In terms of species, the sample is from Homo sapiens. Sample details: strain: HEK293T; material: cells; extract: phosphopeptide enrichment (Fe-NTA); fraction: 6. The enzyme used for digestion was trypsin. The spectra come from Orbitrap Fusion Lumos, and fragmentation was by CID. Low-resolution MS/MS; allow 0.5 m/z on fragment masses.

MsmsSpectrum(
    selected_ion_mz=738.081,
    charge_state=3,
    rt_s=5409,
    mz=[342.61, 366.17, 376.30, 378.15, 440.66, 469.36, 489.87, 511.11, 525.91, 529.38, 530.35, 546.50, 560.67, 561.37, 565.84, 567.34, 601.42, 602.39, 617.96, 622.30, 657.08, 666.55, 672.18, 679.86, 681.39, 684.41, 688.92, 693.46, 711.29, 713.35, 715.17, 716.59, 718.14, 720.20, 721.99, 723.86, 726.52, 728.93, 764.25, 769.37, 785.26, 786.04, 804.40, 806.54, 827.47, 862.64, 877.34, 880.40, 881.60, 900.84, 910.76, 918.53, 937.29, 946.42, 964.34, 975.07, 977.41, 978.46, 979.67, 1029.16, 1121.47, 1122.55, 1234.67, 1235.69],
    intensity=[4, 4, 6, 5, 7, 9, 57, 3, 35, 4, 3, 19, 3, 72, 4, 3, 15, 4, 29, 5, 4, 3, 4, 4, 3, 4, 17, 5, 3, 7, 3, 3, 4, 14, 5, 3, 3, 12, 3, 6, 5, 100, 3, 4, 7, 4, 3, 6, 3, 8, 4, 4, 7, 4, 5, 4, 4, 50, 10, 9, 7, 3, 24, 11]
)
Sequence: (tmt)-LEPEAPALALPVT(ph)PQK(tmt) (prob. 0.99)
Molecular formula: C93[13C]8H169N20[15N]2O30P; Share of listed intensity explained: 52%; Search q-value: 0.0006; Observed mass: 2211.221 Da; Residues the ladder does not order: L1-A5, P6-A7, P11-T13, P14-Q15
Annotation:
- y1 +K(tmt), 376.30
- y3 +PQ, 601.42
- y6 +PVT(ph), 978.46
- y6++, 489.87
- y7++ +L, 546.50
- b5, 769.37
- b7++ +PA, 469.36
- b8++ +L, 525.91
- b9 +A, 1121.47
- b9++, 561.37
- b10 +L, 1234.67
- b10++, 617.96
- y4-H3PO4, 684.41
- y6-H3PO4, 880.40
- y3 isotope, 602.39
- b9 isotope, 1122.55
- b10 isotope, 1235.69